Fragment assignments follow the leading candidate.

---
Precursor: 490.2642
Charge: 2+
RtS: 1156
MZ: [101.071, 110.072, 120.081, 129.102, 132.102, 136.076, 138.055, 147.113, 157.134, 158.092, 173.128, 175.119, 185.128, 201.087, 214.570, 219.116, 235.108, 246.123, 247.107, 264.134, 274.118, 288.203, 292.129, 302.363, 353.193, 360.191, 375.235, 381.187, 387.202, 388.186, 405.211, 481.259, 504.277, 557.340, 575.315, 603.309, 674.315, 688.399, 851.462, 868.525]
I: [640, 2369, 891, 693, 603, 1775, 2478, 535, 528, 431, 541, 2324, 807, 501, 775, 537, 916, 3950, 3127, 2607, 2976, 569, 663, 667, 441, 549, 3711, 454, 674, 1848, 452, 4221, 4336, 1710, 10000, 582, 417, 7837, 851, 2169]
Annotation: 175.119 -> y(1); 288.203 -> y(2); 375.235 -> y(3); 504.277 -> y(4); 575.315 -> y(5); 688.399 -> y(6); 851.462 -> y(7); 292.129 -> b(2); 405.211 -> b(3); 158.092 -> y(1)-NH3; 274.118 -> b(2)-H2O; 387.202 -> b(3)-H2O; 388.186 -> b(3)-NH3; 674.315 -> b(6)-H2O; 101.071 -> a(1); 264.134 -> a(2); 481.259 -> prec-H2O 2+; 157.134 -> int(LA-CO); 185.128 -> int(LA); 201.087 -> int(AE); 136.076 -> Imm-Y
Candidate peptides:
- QYLAESIR: 99%
Mods: none
Mass error: +0.4 ppm
Protein's organism: Legionella pneumophila
Observed mass: 978.514 Da
Termini: one end was not made by the enzyme

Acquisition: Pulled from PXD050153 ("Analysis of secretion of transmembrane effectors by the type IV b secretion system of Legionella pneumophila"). Taxonomy: Legionella pneumophila. Proteins were cut into peptides with trypsin. The spectra come from Q Exactive, and fragmentation was by HCD.